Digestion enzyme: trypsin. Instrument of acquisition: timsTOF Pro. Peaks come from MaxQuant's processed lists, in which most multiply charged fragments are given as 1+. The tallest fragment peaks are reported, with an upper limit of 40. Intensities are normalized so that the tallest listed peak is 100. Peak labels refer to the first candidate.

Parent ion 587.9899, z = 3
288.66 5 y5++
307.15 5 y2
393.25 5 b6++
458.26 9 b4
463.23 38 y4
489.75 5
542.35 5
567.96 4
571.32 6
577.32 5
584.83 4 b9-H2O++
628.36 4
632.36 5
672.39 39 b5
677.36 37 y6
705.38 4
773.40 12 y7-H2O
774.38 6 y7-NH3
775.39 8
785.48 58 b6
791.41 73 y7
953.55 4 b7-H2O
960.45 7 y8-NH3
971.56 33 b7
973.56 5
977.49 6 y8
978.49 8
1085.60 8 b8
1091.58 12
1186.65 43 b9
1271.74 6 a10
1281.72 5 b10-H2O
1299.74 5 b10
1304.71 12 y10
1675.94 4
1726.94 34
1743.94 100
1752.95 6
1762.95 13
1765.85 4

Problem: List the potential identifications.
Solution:
1. DKTIK[+86.0368]LWNTLGVC[+57.0215]K (90%)

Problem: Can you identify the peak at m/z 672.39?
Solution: The peak at m/z 672.39 belongs to b5, i.e. the first 5 residues (DKTIK), charge 1+.

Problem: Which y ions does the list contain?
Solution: y2, y4, y5, y6, y7, y8 and y10.